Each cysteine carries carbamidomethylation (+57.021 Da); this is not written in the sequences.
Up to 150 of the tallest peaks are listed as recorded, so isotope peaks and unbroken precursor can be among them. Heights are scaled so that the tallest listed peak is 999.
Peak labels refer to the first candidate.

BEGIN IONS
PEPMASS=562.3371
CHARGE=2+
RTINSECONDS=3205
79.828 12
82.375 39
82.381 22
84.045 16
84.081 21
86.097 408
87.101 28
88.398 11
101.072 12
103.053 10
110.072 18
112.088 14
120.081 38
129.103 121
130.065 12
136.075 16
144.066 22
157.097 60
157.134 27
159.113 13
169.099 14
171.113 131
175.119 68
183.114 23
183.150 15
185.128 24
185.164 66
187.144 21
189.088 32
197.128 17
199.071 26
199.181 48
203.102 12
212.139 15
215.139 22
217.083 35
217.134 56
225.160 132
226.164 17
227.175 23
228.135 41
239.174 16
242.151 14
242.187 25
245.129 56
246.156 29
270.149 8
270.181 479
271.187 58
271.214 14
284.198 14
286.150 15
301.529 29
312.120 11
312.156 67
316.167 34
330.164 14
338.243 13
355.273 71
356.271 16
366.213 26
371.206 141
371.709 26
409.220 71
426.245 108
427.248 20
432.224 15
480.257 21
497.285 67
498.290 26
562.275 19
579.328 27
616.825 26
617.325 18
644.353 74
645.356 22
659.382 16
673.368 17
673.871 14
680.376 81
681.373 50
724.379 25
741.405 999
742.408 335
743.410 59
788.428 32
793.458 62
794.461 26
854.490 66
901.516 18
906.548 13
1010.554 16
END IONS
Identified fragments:
  175.119 y1 +R
  426.245 y4 +PGP
  497.285 y5 +A
  644.353 y6 +F
  741.405 y7 +P
  371.206 y7 2+
  854.490 y8 +I
  171.113 b2 +LG
  270.181 b3 +V
  409.220 y4-NH3
  480.257 y5-NH3
  724.379 y7-NH3
  242.187 a3
  129.103 int GV-CO
  157.097 int GV
  169.099 int AP
  217.134 int PF-CO
  245.129 int PF
  316.167 int PFA
  86.097 imm L/I
  112.088 imm R-NH3
  120.081 imm F
  87.101 imm L/I isotope
  271.187 b3 isotope
  371.709 y7 2+ isotope
  427.248 y4 isotope
  498.290 y5 isotope
  645.356 y6 isotope
  742.408 y7 isotope
  743.410 y7 2nd isotope
Leading candidate: LGVIPFAPGPR
Est. probability: 99%
Close rivals: nothing close
Modifications: none
Mass error: +4.2 ppm
Bond coverage: 7 of 10
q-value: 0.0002
Protein match: NADH-quinone oxidoreductase subunit B (nuoB, A0ABY6I9T5)
Organism: Streptomyces peucetius
Residues the ladder does not order: L1-G2, P8-P10

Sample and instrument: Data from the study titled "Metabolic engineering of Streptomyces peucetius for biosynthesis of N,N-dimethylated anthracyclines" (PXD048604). Sample species: Streptomyces peucetius subsp. caesius. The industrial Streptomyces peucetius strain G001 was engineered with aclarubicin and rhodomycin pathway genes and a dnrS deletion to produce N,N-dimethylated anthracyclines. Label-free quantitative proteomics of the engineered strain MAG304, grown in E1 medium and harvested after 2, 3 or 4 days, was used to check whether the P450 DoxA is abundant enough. Proteolytic enzyme: trypsin. MS instrument: Q Exactive HF | fragmentation: HCD.